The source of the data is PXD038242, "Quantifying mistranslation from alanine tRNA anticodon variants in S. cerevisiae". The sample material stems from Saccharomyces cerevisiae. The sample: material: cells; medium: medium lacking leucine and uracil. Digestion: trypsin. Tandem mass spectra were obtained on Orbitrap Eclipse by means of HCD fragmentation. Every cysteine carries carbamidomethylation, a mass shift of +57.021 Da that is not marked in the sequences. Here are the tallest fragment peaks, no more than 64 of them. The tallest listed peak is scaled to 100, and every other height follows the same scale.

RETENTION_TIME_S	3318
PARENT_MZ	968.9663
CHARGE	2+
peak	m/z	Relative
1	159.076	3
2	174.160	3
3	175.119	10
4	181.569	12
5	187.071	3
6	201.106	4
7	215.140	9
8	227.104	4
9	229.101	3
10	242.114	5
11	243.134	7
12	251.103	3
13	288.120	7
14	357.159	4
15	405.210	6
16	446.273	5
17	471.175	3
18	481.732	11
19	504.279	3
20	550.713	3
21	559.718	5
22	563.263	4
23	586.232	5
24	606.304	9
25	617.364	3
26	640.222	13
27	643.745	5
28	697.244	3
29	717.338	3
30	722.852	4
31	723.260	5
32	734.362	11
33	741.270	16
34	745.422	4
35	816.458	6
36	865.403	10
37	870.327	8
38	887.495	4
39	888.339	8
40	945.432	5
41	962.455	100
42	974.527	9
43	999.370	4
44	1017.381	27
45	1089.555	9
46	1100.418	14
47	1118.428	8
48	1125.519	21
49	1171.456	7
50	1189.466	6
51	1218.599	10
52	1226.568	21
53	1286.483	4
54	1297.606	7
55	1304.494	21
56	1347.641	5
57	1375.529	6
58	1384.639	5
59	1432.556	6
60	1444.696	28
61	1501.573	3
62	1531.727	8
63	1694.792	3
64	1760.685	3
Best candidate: ELYSPEEDSAAQLVTER - 99%
Calculated mass: 1935.9062 Da
Precursor mass error: +6.1 ppm
Intensity explained: 23%
Backbone bonds with an ion: 14 of 16
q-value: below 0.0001
Protein: Vacuolar arginine/histidine antiporter YPQ2 (YPQ2, Q06328)
Taxon: Saccharomyces cerevisiae
Observed mass: 1935.918 Da
Identified fragments: 1444.70 y13, 175.12 y1, 1218.60 y11, 215.14 a2, 974.53 y9, 1089.56 y10, 1531.73 y14, 243.13 b2, 816.46 y7, 405.21 y3, 1347.64 y12, 722.85 y13 2+, 745.42 y6, 887.50 y8, 504.28 y4, 617.36 y5, 1694.79 y15, 471.18 internal-PEED